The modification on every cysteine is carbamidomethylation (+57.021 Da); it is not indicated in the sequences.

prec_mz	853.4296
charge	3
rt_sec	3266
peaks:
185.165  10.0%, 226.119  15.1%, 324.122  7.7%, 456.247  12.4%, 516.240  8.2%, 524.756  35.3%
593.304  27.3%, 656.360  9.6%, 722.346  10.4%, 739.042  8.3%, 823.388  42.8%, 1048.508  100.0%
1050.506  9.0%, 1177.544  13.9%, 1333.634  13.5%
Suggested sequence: VLDGAVTVLDGNAGVEPQTETVW(+31.99)R, 0.35
Fragment annotation: 593.304 y4; 722.346 y5; 823.388 y6; 1048.508 y8; 524.756 y8^2; 1177.544 y9; 1333.634 y11; 456.247 b5; 656.360 b7; 516.240 y8-NH3^2; 185.165 a2; 226.119 int. PQ

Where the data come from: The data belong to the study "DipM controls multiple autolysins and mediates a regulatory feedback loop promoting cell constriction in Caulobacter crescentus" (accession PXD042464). organism=Caulobacter vibrioides. Digestion was done with trypsin. MS2 spectra: HCD, acquired on Q Exactive Plus.